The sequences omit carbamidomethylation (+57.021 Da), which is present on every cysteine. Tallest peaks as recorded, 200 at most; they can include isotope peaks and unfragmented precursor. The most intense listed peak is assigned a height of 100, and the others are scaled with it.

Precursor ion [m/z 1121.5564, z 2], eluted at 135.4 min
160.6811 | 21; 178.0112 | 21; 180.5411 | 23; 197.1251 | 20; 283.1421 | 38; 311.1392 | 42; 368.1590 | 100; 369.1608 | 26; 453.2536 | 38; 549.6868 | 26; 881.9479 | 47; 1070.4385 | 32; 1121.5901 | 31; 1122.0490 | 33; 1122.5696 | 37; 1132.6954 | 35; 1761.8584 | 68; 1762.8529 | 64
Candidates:
#1 FYGIPVTGVLDEETKEWMK (60%)
Annotation: 283.14: a2 | 311.14: b2 | 368.16: b3 | 369.16: b3 13C | 1761.86: y15 | 1762.85: y15 13C

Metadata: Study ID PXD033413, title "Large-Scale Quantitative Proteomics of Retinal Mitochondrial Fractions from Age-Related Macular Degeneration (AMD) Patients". Organism of origin: Homo sapiens. Digested with trypsin. Tandem mass spectra were obtained on Orbitrap Fusion Lumos.